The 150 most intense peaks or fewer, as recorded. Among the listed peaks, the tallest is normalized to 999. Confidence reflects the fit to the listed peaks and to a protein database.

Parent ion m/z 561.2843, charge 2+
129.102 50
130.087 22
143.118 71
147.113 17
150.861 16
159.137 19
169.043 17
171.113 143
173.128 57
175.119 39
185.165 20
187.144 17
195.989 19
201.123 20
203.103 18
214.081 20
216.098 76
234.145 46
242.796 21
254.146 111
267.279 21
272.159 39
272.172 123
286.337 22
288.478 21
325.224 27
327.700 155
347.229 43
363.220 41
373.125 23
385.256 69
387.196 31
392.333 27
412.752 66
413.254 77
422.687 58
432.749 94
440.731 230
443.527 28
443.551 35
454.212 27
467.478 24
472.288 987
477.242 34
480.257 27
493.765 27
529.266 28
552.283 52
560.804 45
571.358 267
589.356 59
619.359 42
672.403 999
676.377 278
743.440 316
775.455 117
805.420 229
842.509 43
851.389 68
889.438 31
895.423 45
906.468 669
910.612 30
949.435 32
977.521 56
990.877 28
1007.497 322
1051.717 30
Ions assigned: y1 at 175.12 | b2 at 216.10 | y2 at 272.17 | y3 at 385.26 | prec-18(2+) at 552.28 | y5 at 619.36 | y6 at 676.38 | y7 at 805.42 | y8-17 at 889.44 | y8 at 906.47
ID: SQTEGSFIPR (prob. 98%)
Modifications: none | Chemical formula: C48H76N14O17 | Precursor error: +2.5 ppm | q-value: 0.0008 | Precursor neutral mass: 1120.554 Da

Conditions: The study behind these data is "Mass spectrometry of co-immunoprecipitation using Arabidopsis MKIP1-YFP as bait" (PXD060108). Origin (species): Arabidopsis thaliana. Recorded for this sample: strain: Col-0; extract: anti-YFP co-immunoprecipitate. The proteins were cleaved with trypsin. Analysis was carried out on Q Exactive. The peak lists were processed by MaxQuant, which moves fragments of known charge to their 1+ m/z.